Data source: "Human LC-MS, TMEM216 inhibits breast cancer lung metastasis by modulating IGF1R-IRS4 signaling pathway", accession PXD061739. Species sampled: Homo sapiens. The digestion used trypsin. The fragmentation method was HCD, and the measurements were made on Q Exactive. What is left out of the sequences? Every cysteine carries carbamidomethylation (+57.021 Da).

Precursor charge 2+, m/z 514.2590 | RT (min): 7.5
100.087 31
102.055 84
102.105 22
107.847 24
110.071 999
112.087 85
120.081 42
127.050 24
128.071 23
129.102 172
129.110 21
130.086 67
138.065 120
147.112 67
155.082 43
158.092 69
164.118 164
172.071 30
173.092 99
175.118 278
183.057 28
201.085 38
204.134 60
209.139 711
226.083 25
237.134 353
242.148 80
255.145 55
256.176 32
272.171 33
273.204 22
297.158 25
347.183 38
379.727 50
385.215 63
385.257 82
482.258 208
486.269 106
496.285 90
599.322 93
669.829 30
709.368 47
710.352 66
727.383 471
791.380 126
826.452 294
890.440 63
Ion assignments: y(1) +R (175.12) | y(6) (791.38) | y(7) +V (890.44) | b(2) +HV (237.13) | y(1)-NH3 (158.09) | y(5)-CH4SO (599.32) | y(6)-CH4SO (727.38) | y(7)-CH4SO (826.45) | b(3)-H2O (347.18) | a(2) (209.14) | prec-CH4SO^2 (482.26) | imm(H) (110.07) | imm(R-NH3) (112.09)
Proposed sequence: HVQNNLM[Oxidation]R
Conf.: fairly high
Modifications: oxidation on M7; Precursor mass error: +0.5 ppm; Intensity explained: 66%; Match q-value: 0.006; From protein: Conserved oligomeric Golgi complex subunit 4 (COG4, Q9H9E3); Residues: 333-340; Species: Homo sapiens; Neutral mass: 1026.503 Da; Residues whose order the peaks leave open: Q3-M7